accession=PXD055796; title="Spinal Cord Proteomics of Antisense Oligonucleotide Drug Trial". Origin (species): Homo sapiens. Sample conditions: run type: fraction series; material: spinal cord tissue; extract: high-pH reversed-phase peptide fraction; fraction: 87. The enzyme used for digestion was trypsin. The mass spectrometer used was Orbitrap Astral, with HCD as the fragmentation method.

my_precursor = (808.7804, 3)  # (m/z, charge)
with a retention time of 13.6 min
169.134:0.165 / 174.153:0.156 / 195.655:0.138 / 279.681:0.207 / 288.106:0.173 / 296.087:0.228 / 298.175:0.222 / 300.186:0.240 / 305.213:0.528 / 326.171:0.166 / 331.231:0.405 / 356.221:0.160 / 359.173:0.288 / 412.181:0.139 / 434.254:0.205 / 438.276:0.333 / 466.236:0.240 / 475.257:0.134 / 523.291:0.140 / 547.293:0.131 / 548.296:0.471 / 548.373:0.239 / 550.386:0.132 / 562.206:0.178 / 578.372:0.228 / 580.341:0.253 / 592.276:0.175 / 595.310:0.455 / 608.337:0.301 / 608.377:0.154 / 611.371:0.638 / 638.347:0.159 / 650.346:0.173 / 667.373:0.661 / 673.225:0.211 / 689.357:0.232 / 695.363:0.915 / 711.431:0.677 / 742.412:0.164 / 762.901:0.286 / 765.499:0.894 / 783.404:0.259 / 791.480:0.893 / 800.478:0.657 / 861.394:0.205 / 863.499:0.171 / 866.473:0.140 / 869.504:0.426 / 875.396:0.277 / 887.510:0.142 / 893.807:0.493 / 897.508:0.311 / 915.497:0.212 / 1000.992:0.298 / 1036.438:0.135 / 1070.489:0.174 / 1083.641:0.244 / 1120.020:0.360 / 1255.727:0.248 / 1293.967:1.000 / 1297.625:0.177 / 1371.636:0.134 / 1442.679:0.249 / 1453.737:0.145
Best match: [+304.2071]-VGPLESPVEDSLWPYK[+304.2071]
Chance of being right: 85%
Runners-up: -
Mods: a TMTpro tag on the N-terminus and a TMTpro tag on K16
Formula: C101[13C]14H176N20[15N]4O32
Mass error: -1.6 ppm
Explained intensity: 15%
Bond coverage: 4 of 15
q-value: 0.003
From protein: Deoxynucleoside triphosphate triphosphohydrolase SAMHD1 (SAMHD1, Q9Y3Z3)
Residues: 273-288
Observed mass: 2423.319 Da
Termini: one end was not made by the enzyme
What each peak is:
- y3, 711.431
- y3 2+, 356.221
- y4, 897.508
- b5, 800.478
- b6, 887.510
- b6-H2O, 869.504
- tag ion, 305.213